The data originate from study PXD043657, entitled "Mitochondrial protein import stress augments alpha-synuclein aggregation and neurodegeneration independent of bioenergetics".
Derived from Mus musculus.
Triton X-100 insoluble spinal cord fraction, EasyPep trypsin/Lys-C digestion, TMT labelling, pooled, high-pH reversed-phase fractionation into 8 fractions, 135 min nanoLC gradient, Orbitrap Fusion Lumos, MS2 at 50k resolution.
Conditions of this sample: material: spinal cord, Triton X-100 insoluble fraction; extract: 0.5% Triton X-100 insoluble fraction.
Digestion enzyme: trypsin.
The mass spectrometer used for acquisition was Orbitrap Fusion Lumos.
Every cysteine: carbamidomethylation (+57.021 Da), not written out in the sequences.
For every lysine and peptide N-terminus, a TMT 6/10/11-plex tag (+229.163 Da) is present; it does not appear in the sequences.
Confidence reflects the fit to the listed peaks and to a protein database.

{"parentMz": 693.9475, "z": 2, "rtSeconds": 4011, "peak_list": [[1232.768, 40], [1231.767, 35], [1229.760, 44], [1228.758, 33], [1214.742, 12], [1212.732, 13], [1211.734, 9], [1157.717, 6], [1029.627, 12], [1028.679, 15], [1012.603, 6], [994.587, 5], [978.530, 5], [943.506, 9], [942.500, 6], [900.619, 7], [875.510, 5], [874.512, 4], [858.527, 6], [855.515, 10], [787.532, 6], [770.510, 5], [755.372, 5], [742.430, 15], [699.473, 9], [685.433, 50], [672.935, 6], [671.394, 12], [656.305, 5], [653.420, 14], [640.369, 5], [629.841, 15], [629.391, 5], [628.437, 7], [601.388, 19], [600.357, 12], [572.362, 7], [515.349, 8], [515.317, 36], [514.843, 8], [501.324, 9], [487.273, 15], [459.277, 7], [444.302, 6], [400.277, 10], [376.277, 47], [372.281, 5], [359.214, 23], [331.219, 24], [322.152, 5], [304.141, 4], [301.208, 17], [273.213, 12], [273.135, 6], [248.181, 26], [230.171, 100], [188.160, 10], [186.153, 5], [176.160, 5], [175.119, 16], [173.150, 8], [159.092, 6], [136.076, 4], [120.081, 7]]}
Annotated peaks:
376.277: y1 +K
787.532: y5
900.619: y6 +L
1028.679: y7 +Q
514.843: y7(2+)
359.214: b1 +E
487.273: b2 +Q
600.357: b3 +L
671.394: b4 +A
742.430: b5 +A
855.515: b6 +L
515.349: y2-17
628.437: y3-17
699.473: y4-17
770.510: y5-17
994.587: b7-17
331.219: a1
459.277: a2
572.362: a3
685.433: precursor-17(2+)
230.171: whole tag
Peptide: EQLAALRK (99%)
Modified residues: only the fixed ones
Monoisotopic mass: 1385.8760 Da
Mass error: +3.2 ppm
Share of listed intensity explained: 43%
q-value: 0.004
Source protein: ATPase inhibitor, mitochondrial (Atp5if1, O35143)
Location: 65-72